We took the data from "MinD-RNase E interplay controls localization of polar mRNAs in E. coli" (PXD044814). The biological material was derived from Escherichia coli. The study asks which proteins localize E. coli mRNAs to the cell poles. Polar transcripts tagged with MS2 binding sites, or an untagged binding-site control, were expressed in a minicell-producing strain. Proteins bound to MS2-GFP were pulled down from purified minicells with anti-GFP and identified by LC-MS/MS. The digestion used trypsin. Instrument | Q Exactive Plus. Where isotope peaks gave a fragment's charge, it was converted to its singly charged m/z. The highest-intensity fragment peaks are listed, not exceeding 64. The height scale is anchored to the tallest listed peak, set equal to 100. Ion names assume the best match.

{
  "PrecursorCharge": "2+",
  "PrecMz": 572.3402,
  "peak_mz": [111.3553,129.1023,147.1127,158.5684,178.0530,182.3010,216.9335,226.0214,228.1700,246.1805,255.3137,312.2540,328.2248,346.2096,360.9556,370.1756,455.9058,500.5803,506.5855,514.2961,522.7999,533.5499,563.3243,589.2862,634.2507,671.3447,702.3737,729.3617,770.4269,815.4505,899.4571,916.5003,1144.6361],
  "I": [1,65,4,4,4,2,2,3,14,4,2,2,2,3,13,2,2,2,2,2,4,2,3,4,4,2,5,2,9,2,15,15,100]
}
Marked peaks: [(346.2096, "y4"), (589.2862, "y6 +NE"), (702.3737, "y7 +L"), (815.4505, "y8 +L"), (916.5003, "y9 +T"), (522.7999, "y10^2 +K"), (228.1700, "b2 +VK"), (899.4571, "y9-17"), (514.2961, "y10-17^2"), (563.3243, "precursor-18^2")]
Interpretation: VKTLLNEKAGA - firm
Modifications: none; Formula: C50H90N14O16; Precursor error: -0.1 ppm; Matched intensity: 22%; Backbone bonds with an ion: 6 of 10; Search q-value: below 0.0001; Source protein: Large ribosomal subunit protein uL29 (rpmC, P0A7M8); Protein's organism: Escherichia coli; Measured neutral mass: 1142.666 Da; Residues the ladder does not order: N6-E7, K8-A11